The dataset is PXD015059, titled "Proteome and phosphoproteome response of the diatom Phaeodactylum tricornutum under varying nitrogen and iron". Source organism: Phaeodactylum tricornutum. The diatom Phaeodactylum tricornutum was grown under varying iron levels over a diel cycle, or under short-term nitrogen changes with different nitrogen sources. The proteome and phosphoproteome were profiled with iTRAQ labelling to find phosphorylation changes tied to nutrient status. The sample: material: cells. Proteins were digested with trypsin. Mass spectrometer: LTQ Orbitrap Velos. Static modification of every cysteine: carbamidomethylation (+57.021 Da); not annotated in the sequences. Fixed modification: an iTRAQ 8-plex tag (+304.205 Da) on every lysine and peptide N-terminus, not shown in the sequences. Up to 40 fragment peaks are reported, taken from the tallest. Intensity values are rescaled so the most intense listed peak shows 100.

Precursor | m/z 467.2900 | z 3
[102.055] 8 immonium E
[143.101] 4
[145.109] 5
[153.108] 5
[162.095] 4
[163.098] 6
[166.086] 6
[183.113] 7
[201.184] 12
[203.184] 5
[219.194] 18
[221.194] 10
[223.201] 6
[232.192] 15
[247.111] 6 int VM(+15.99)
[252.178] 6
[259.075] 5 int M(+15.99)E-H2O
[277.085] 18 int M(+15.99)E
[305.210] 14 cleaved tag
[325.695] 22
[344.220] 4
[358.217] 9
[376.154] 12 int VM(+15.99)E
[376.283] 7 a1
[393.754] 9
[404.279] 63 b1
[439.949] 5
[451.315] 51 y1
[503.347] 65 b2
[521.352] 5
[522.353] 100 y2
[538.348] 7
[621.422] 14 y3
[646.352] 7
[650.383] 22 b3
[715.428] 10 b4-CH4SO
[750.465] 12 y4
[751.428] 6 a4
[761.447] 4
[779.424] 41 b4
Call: VVM(+15.99)EVAK [highly likely]
Modified residues: oxidation on M3
Calculated monoisotopic mass: 1398.8366 Da
Precursor error: +8.3 ppm
Matched intensity: 72%
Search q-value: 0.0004
From protein: H(+)-transporting two-sector ATPase (PTTT1_LOCUS9686, A0A8J9X105)
Protein positions: 399-405
Organism: Phaeodactylum tricornutum
Order not fixed by the main ion series: none